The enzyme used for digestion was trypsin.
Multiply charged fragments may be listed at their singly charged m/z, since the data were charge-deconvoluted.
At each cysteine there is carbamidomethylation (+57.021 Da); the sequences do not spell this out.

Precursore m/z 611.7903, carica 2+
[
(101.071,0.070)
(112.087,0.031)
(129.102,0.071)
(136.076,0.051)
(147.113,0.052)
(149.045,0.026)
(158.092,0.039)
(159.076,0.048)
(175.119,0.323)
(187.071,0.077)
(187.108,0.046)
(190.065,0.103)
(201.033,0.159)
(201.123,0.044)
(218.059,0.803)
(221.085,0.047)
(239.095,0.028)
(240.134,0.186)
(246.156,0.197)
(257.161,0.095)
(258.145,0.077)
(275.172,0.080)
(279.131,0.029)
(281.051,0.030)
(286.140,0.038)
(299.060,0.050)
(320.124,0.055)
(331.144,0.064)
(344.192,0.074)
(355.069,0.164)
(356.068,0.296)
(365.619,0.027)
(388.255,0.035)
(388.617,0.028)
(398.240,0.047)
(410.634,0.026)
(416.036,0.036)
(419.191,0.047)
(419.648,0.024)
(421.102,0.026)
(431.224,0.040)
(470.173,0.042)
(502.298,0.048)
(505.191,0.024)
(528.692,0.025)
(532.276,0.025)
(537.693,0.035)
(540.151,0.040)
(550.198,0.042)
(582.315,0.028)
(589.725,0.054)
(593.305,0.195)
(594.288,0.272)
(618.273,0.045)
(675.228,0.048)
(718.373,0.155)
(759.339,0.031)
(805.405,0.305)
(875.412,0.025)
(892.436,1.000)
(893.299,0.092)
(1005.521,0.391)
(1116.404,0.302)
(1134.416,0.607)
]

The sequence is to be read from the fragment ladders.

Given a precursor m/z of 611.7903 and a charge of 2+, the neutral mass equals 1221.566 Da.

y ladder as read from the C-terminus, with water plus a proton (19.018) as the base:
y1 147.113: +128.095 = K
y2 275.172: +128.059 = Q
y3 388.255: +113.083 = L/I
y4 502.298: +114.043 = N
y6 718.373: +216.075 = possibly D + T, or E + S
y7 805.405: +87.032 = S
y8 892.436: +87.031 = S
y9 1005.521: +113.085 = L/I
Gap from the last y ion to MH+: 217.05 = possibly C(+57.02) + G

b ions: N-terminus first, starting mass one proton (1.007):
b2 218.059: +217.052 = possibly C(+57.02) + G
b3 331.144: +113.085 = L/I

These singly charged ions give only part of the sequence: [217.052 Da]LSS[216.075 Da]NLQK. Any L could be I.

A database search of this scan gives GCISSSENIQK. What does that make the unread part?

217.052: GC(cam), 217.052 by calculation
216.075: SE, 216.075 by calculation
The peptide's calculated mass is 1221.566 Da.

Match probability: 99%
Peaks accounted for: y1 = 147.113, y2 = 275.172, y3 = 388.255, y4 = 502.298, y6 = 718.373, y7 = 805.405, y8 = 892.436, y9 = 1005.521, b2 = 218.059, b3 = 331.144, y1-H2O = 129.102, y2-H2O = 257.161, y2-NH3 = 258.145, y8-NH3 = 875.412, a2 = 190.065, IS internal = 201.123, imm. Q = 101.071